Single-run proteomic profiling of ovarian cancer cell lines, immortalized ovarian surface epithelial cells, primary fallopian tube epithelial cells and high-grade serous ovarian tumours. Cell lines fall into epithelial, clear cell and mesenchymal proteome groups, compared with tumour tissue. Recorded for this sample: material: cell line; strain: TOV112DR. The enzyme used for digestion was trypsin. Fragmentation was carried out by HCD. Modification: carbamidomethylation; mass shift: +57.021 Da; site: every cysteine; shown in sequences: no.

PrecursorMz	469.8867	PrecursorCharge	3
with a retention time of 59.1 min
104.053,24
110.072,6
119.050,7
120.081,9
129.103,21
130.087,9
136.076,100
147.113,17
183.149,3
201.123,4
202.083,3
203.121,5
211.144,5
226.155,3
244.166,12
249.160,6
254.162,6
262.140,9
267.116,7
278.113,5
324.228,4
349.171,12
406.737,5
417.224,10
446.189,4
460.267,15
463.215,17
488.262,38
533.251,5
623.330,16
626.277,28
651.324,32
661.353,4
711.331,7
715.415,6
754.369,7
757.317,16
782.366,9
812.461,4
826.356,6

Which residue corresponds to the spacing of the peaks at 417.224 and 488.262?
The two peaks differ by 71.038; this matches alanine (A), residue mass 71.037.

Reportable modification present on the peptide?
No, none to report.

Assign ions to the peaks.
147.113 y1; 262.140 y2; 349.171 y3; 463.215 y4; 626.277 y5; 757.317 y6; 254.162 b2; 417.224 b3; 488.262 b4; 651.324 b5; 782.366 b6; 129.103 y1-18; 130.087 y1-17; 446.189 y4-17; 460.267 a4; 623.330 a5; 754.369 a6; 202.083 internal NS; 278.113 internal YN; 104.053 imm M; 136.076 imm Y

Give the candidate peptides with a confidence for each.
RPYAYMYNSDK (prob. 0.99)

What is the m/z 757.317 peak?
What appears at m/z 757.317 is y6, namely the last 6 residues (MYNSDK), charge 1+.